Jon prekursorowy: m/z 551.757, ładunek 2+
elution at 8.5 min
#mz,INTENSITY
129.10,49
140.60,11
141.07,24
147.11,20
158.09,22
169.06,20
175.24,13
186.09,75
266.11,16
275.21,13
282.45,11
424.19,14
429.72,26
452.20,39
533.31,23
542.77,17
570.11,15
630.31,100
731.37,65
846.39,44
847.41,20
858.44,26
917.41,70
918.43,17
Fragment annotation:
  129.10 y1-H2O
  147.11 y1
  158.09 a2
  169.06 b2-NH3
  186.09 b2
  630.31 y6
  731.37 y7
  846.39 y8
Candidate peptides:
* ANADTPEDAAK, probability 99%
Modifications: none
Explained intensity: 53%
Precursor neutral mass: 1101.499 Da
Order not shown by the fragments: A1-N2, P6-A10

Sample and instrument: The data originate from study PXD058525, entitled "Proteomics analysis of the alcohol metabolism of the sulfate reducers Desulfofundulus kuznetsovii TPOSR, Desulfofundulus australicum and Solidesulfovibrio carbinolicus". The sample: material: cells; genotype: wild type; treatment: electron donor: methanol; dose: 20 mM; medium: sulfate basal medium with cobalt and vitamin B12; time: mid-exponential phase. The peptides result from digestion with trypsin. Mass spectrometer Orbitrap Exploris 480, fragmentation HCD.